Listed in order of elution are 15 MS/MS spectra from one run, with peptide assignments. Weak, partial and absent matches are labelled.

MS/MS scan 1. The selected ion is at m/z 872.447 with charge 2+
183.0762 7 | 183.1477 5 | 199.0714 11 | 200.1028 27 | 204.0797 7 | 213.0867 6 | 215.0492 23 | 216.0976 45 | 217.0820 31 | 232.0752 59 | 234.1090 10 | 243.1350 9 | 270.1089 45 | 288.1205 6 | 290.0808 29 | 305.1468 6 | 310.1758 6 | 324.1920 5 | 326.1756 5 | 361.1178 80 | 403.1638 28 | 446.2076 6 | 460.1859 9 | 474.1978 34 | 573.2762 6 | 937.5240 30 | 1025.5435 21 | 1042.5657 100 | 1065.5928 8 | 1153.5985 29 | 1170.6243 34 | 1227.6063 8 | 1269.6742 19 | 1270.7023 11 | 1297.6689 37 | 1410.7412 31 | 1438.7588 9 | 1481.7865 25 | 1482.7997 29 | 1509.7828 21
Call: AC[Carbamidomethyl]ELVQPNRGTVLAQS at M+1, probable
Calculated monoisotopic mass: 1741.8781 Da
Interpreted peaks:
* 200.1028 = AQ internal
* 204.0797 = a2+
* 216.0976 = y2-H2O+
* 217.0820 = y2-NH3+
* 232.0752 = b2+
* 234.1090 = y2+
* 243.1350 = EL internal
* 288.1205 = y3-NH3+
* 290.0808 = C[Carbamidomethyl]E internal
* 305.1468 = y3+
* 361.1178 = b3+
* 403.1638 = C[Carbamidomethyl]EL internal
* 446.2076 = a4+
* 474.1978 = b4+
* 573.2762 = b5+
* 1025.5435 = y10-NH3+
* 1042.5657 = y10+
* 1153.5985 = y11-NH3+
* 1170.6243 = y11+
* 1269.6742 = y12+
* 1438.7588 = b13+
* 1481.7865 = a14+
* 1482.7997 = a14+ M+1
* 1509.7828 = b14+

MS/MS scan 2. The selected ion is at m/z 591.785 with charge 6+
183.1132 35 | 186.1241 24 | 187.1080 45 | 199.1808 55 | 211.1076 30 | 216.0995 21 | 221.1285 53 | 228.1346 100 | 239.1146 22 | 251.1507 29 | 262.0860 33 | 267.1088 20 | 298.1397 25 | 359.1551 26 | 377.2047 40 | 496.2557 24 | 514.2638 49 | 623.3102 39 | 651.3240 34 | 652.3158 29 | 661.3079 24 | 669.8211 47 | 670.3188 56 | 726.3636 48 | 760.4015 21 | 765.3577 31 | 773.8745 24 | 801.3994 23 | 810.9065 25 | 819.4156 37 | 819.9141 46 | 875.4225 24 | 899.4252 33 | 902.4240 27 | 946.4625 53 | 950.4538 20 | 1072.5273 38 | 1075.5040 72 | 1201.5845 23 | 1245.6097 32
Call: LNVQK[Carboxymethyl]SNWEAGNTFTC[Carbamidomethyl]SVLHEGLHNHHTEK, outside chance
Interpreted peaks:
* 187.1080 = SV internal
* 211.1076 = b2-NH3+
* 216.0995 = NT internal
* 228.1346 = b2+
* 239.1146 = HT internal
* 251.1507 = LH internal
* 262.0860 = TC[Carbamidomethyl] internal
* 267.1088 = HE internal
* 377.2047 = y3+
* 496.2557 = y4-H2O+
* 514.2638 = y4+
* 651.3240 = y5+
* 661.3079 = y11-NH3++
* 669.8211 = y11++
* 670.3188 = y11++ M+1
* 726.3636 = y12++
* 765.3577 = y6+
* 810.9065 = y14-NH3++
* 819.4156 = y14++
* 819.9141 = y14++ M+1
* 899.4252 = y15++
* 902.4240 = y7+
* 1072.5273 = y9+
* 1201.5845 = y10+

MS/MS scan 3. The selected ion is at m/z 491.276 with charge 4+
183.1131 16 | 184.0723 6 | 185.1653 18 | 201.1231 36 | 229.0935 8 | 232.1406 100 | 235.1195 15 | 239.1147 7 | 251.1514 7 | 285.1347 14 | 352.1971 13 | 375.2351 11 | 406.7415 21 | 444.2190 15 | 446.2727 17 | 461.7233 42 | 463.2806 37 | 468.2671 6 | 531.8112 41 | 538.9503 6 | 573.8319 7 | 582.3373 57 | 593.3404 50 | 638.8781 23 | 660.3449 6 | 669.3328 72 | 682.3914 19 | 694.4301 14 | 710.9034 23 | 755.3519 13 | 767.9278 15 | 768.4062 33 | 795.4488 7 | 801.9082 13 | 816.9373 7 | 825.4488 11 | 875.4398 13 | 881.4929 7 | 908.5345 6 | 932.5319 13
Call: LSLNNGSITHLVIRPN[Deamidated]GR, secure
Calculated monoisotopic mass: 1961.0807 Da
Interpreted peaks:
* 183.1131 = b2-H2O+
* 201.1231 = b2+
* 229.0935 = NN internal
* 232.1406 = y2+
* 239.1147 = TH internal
* 251.1514 = HL internal
* 352.1971 = ITH internal
* 406.7415 = y7++
* 444.2190 = y4+
* 463.2806 = y8++
* 531.8112 = y9++
* 573.8319 = y10-NH3++
* 582.3373 = y10++
* 638.8781 = y11++
* 682.3914 = y12++
* 710.9034 = y13++
* 767.9278 = y14++
* 795.4488 = y7-NH3+
* 881.4929 = y16++
* 908.5345 = y8-NH3+

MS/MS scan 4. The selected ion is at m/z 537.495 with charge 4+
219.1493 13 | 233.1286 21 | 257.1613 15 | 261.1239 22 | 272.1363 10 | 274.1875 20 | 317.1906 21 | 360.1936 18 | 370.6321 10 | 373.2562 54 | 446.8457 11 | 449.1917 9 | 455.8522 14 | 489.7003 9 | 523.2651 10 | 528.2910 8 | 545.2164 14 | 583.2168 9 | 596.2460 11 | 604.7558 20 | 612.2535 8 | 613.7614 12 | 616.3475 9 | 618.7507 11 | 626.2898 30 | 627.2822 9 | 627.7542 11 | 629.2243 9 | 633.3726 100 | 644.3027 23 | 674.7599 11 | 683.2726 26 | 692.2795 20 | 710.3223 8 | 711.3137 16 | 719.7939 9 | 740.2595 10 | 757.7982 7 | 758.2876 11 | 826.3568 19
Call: EKDRDPEAQFEMPYVVR with a calcium ion in place of two protons (+37.947 Da); the site is not settled, uncertain
Interpreted peaks:
* 233.1286 = PY-CO internal
* 257.1613 = y2-NH3+
* 261.1239 = PY internal
* 272.1363 = DR internal
* 274.1875 = y2+
* 317.1906 = y5++
* 360.1936 = PYV internal
* 373.2562 = y3+
* 545.2164 = b9-H2O++
* 616.3475 = y5-NH3+
* 618.7507 = b10-H2O++
* 626.2898 = b5-H2O+
* 627.7542 = b10++
* 633.3726 = y5+
* 644.3027 = b5+
* 683.2726 = b11-H2O++
* 692.2795 = b11++
* 740.2595 = PE[Cation:Ca]AQFE internal
* 757.7982 = b12++

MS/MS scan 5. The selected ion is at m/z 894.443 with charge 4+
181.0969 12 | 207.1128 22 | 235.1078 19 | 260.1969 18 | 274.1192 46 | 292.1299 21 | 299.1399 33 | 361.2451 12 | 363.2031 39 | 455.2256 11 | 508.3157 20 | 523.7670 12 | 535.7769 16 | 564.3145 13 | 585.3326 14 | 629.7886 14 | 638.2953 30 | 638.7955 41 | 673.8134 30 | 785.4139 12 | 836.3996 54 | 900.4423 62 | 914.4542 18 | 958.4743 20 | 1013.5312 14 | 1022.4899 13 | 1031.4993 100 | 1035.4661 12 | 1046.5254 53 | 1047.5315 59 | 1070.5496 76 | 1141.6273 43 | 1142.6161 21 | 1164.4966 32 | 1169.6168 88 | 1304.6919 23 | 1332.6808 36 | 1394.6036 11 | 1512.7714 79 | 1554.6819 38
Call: ISLGSSIDSVSEGPLLSEGSLSEEEGDQDGQPLLK at M+2, uncertain
Interpreted peaks:
* 260.1969 = y2+
* 535.7769 = y10++
* 1013.5312 = y9+
* 1046.5254 = b11+
* 1047.5315 = b11+ M+1
* 1070.5496 = y10+

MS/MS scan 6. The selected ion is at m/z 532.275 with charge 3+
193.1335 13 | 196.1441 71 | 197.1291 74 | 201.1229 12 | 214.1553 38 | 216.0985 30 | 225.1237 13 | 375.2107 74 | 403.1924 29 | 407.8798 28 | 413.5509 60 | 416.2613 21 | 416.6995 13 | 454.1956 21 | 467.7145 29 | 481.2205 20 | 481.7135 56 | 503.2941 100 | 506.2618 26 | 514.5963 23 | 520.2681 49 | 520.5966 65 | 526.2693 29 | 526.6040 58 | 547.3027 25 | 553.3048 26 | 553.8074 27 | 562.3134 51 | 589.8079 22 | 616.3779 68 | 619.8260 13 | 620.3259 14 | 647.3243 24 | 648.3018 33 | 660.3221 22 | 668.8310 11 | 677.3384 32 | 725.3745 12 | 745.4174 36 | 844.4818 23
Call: QLDDLKVELSQLR with a calcium ion in place of two protons (+37.947 Da) (unlocalised), probable
Interpreted peaks:
* 214.1553 = a2+
* 225.1237 = b2-NH3+
* 413.5509 = y10+++
* 416.2613 = y3+
* 416.6995 = b7-H2O++
* 481.2205 = b8-H2O++
* 481.7135 = b8-NH3++
* 503.2941 = y4+
* 526.2693 = precursor-H2O+++
* 526.6040 = precursor-NH3+++
* 616.3779 = y5+
* 619.8260 = y10++
* 620.3259 = y10++ M+1
* 668.8310 = y11-NH3++
* 677.3384 = y11++
* 745.4174 = y6+
* 844.4818 = y7+

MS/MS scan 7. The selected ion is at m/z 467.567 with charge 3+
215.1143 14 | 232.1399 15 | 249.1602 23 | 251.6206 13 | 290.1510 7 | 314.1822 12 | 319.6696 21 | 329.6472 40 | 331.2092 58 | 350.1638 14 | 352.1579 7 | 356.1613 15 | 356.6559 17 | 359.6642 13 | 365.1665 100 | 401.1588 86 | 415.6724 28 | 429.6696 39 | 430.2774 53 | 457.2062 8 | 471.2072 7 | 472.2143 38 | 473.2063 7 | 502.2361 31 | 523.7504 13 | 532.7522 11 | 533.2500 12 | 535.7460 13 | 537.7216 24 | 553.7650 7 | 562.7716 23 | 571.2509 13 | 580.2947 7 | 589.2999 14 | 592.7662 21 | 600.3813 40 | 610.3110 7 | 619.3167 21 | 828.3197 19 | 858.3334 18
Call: YLGINSDGLVVGR plus a calcium ion in place of two protons (+37.947 Da), site not determined, probable
Interpreted peaks:
* 215.1143 = y2-NH3+
* 232.1399 = y2+
* 249.1602 = a2+
* 314.1822 = y3-NH3+
* 331.2092 = y3+
* 430.2774 = y4+
* 553.7650 = y11-H2O++
* 562.7716 = y11++
* 600.3813 = y6+
* 610.3110 = y12-H2O++
* 619.3167 = y12++
* 858.3334 = b8+

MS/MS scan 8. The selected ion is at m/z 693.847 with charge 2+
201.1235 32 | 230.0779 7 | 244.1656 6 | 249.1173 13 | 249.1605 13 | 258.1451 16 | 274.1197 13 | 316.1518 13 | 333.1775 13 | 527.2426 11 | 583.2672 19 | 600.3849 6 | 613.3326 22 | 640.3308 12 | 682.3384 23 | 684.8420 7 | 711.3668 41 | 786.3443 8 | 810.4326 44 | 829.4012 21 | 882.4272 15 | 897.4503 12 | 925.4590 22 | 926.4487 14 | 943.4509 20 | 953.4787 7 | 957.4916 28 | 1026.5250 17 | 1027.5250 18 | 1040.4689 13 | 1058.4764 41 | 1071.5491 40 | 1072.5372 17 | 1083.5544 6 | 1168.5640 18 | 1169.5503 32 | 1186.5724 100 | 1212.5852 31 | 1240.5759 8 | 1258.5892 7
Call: unassigned

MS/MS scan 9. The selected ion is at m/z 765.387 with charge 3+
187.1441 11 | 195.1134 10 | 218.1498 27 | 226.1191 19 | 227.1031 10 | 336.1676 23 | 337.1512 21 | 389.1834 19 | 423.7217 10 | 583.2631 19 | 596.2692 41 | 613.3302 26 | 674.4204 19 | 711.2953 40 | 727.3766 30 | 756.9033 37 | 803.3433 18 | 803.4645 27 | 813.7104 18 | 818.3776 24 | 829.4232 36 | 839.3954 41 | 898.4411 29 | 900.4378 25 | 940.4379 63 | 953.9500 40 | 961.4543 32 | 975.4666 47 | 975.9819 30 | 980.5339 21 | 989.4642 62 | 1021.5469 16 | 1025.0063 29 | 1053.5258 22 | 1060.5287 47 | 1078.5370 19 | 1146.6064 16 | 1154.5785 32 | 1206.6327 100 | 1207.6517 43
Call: VSSGRDLNC[Carbamidomethyl]VPEIADTLGAVAK with a sodium ion in place of a proton (+21.982 Da) (unlocalised), uncertain
Interpreted peaks:
* 218.1498 = y2+
* 818.3776 = b15++
* 829.4232 = b8+
* 953.9500 = b18++
* 961.4543 = a9+
* 980.5339 = y10+
* 989.4642 = b9+
* 1206.6327 = y12+

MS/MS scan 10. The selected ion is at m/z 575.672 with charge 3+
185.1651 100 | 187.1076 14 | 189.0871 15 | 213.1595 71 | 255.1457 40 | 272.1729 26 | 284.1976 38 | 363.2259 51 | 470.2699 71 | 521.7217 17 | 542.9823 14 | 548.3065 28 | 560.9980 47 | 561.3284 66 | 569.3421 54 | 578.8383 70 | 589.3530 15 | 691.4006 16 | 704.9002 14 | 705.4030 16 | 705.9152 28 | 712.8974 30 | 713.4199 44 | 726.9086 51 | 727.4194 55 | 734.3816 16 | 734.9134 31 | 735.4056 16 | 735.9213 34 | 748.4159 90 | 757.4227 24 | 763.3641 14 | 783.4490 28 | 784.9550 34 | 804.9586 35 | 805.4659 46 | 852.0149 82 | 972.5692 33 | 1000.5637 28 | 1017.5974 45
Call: VLALEILPERVPTPR plus a sodium ion in place of a proton (+21.982 Da), site not determined, probable
Interpreted peaks:
* 185.1651 = a2+
* 213.1595 = b2+
* 255.1457 = y2-NH3+
* 272.1729 = y2+
* 284.1976 = b3+
* 363.2259 = y6++
* 470.2699 = y4+
* 548.3065 = b5+
* 569.3421 = y5+
* 578.8383 = b10++
* 589.3530 = y10++
* 712.8974 = y12-NH3++
* 727.4194 = b13++
* 748.4159 = y13-NH3++
* 804.9586 = y14-NH3++
* 805.4659 = y14-NH3++ M+1
* 972.5692 = a9+
* 1000.5637 = b9+

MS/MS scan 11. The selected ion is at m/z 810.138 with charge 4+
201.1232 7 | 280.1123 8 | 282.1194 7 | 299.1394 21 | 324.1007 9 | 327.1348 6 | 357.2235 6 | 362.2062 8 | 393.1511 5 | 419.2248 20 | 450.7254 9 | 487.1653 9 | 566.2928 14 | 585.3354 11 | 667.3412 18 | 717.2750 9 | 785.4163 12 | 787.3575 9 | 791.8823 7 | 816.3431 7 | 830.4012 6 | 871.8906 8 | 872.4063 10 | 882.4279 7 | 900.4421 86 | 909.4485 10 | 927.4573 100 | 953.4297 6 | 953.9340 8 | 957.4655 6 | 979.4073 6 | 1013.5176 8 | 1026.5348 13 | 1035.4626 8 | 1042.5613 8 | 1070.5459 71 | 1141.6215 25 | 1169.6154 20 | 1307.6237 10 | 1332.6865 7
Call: ISRVEAEDVGVYYC[Carbamidomethyl]AN[Deamidated]LQELPYTFGGGTK, uncertain / ISRVEAEDVGVYYC[Carbamidomethyl]ANLQ[Deamidated]ELPYTFGGGTK, outside chance / ISRVEAEDVGVYYC[Carbamidomethyl]ANLQELPYTFGGGTK at M+1, outside chance
The 1 Da shift has two readings: isotope or deamidation.
Interpreted peaks, taking the likeliest candidate:
* 201.1232 = b2+
* 299.1394 = YY-CO internal
* 324.1007 = YC[Carbamidomethyl] internal
* 327.1348 = YY internal
* 357.2235 = b3+
* 362.2062 = y4+
* 419.2248 = y5+
* 450.7254 = b8++
* 487.1653 = YYC[Carbamidomethyl] internal
* 566.2928 = y6+
* 585.3354 = b5+
* 667.3412 = y7+
* 785.4163 = b7+
* 830.4012 = y8+
* 882.4279 = b8-H2O+
* 900.4421 = b8+
* 909.4485 = y9-H2O+
* 927.4573 = y9+

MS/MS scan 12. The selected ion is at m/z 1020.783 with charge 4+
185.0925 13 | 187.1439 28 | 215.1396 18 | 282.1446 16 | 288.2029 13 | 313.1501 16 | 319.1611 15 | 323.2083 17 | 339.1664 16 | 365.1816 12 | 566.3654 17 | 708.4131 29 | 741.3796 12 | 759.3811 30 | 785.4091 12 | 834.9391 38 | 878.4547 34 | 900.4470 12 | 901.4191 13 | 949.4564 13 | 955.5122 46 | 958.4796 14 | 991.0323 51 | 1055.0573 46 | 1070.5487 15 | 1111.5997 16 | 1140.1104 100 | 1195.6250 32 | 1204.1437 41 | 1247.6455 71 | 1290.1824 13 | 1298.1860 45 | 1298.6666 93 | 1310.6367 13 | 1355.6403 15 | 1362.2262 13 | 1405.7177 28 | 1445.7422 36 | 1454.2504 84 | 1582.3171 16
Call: ITPTTTTSLGAQPSQTSQGLQAQLAQAFFHNQPPSLRR at M+1, probable
Calculated monoisotopic mass: 4078.0984 Da
Interpreted peaks:
* 185.0925 = PS internal
* 187.1439 = a2+
* 215.1396 = b2+
* 282.1446 = PPS internal
* 313.1501 = QPS internal
* 708.4131 = y6-NH3+
* 785.4091 = b8-H2O+
* 834.9391 = y14++
* 955.5122 = y16++
* 991.0323 = y17++
* 1055.0573 = y18++
* 1111.5997 = y19++
* 1140.1104 = y20++
* 1195.6250 = y21-NH3++
* 1204.1437 = y21++
* 1247.6455 = y22++
* 1298.1860 = y23++
* 1362.2262 = y24++
* 1405.7177 = y25++
* 1445.7422 = y26-NH3++
* 1454.2504 = y26++
* 1582.3171 = y29++

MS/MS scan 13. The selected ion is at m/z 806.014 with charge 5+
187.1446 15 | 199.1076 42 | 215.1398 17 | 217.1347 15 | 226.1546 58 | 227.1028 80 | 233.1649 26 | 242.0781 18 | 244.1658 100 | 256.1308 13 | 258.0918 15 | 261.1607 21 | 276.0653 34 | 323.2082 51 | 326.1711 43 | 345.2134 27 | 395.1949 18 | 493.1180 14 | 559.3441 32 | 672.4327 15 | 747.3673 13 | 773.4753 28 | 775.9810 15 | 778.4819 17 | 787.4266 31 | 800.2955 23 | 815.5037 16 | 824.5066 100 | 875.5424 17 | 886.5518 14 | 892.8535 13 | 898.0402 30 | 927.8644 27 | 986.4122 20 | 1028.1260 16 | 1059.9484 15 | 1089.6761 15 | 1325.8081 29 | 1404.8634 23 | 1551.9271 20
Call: DC[Carbamidomethyl]GC[Carbamidomethyl]KPC[Carbamidomethyl]IC[Carbamidomethyl]TVPEVSSVFIFPPKPKDVLTITLTPK + a sodium ion in place of a proton (+21.982 Da) (site open), uncertain
Interpreted peaks:
* 187.1446 = LT-CO internal
* 199.1076 = TP internal
* 215.1398 = LT internal
* 226.1546 = y2-H2O+
* 233.1649 = FI-CO internal
* 244.1658 = y2+
* 258.0918 = PC[Carbamidomethyl] internal
* 261.1607 = FI internal
* 276.0653 = b2+
* 323.2082 = PPK internal
* 345.2134 = y3+
* 493.1180 = b4+
* 559.3441 = y5+
* 672.4327 = y6+
* 773.4753 = y7+
* 775.9810 = y14++
* 800.2955 = b13++
* 815.5037 = y15-H2O++
* 824.5066 = y15++
* 886.5518 = y8+
* 898.0402 = y16++
* 927.8644 = b16-H2O++
* 986.4122 = b17++
* 1028.1260 = y18++
* 1059.9484 = b18++
* 1325.8081 = y12+

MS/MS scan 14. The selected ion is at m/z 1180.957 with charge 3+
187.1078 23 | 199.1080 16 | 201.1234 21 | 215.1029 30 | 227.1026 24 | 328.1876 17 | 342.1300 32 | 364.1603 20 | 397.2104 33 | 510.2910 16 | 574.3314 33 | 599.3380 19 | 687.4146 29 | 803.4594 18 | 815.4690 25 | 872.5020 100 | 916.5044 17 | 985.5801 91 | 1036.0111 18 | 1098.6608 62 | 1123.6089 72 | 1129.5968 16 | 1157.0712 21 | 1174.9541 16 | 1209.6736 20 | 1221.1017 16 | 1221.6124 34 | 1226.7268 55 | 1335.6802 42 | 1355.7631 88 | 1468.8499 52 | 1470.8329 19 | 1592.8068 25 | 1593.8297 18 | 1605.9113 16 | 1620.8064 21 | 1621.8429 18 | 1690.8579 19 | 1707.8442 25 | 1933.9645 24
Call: DVLSLAVGPRDPDEGVSPEHLEQLLGQLGQTLR at M+2, secure
Calculated monoisotopic mass: 3537.8427 Da
Interpreted peaks:
* 187.1078 = a2+
* 199.1080 = PE-CO internal
* 201.1234 = LS internal
* 215.1029 = b2+
* 227.1026 = PE internal
* 328.1876 = b3+
* 342.1300 = PDE internal
* 364.1603 = PEH internal
* 397.2104 = b4-H2O+
* 510.2910 = b5-H2O+
* 574.3314 = y5+
* 599.3380 = b6+
* 687.4146 = y6+
* 803.4594 = y14++
* 815.4690 = y7+
* 872.5020 = y8+
* 916.5044 = y16++
* 985.5801 = y9+
* 1036.0111 = b20++
* 1098.6608 = y10+
* 1123.6089 = b11+
* 1157.0712 = b22++
* 1221.1017 = b23++
* 1221.6124 = b23++ M+1
* 1226.7268 = y11+
* 1335.6802 = b13+
* 1355.7631 = y12+
* 1468.8499 = y13+
* 1605.9113 = y14+
* 1620.8064 = b16+
* 1707.8442 = b17+
* 1933.9645 = b19+

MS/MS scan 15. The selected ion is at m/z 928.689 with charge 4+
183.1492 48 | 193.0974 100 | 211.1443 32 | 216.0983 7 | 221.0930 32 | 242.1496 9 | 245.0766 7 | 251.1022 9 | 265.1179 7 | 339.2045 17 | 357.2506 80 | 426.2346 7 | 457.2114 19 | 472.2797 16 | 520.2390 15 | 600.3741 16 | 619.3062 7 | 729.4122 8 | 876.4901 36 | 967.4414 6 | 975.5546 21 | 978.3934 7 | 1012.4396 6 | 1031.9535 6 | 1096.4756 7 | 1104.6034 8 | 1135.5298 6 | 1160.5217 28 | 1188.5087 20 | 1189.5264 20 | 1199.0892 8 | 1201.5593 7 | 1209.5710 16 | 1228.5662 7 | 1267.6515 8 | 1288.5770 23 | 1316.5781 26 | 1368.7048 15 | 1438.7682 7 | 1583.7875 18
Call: GYEDYLQSPLQPLMDNLESQTYEVFEKDPIK with a sodium ion in place of a proton (+21.982 Da) (unlocalised), uncertain
Interpreted peaks:
* 183.1492 = PL-CO internal
* 193.0974 = a2+
* 211.1443 = PL internal
* 216.0983 = QS internal
* 221.0930 = b2+
* 242.1496 = LQ internal
* 265.1179 = TY internal
* 339.2045 = PLQ internal
* 357.2506 = y3+
* 426.2346 = LQSP internal
* 457.2114 = PLMD internal
* 472.2797 = y4+
* 520.2390 = DYLQ internal
* 600.3741 = y5+
* 729.4122 = y6+
* 876.4901 = y7+
* 975.5546 = y8+
* 978.3934 = b8+
* 1104.6034 = y9+
* 1160.5217 = a10+
* 1188.5087 = b10+
* 1267.6515 = y10+
* 1316.5781 = b11+
* 1368.7048 = y11+
* 1583.7875 = y13+

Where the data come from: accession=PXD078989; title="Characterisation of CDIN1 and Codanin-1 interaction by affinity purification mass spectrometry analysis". Sampled organism(s): Homo sapiens. Sample details: strain: HUDEP-2. enzyme=trypsin. Precursors were fragmented using HCD; instrument: Q Exactive.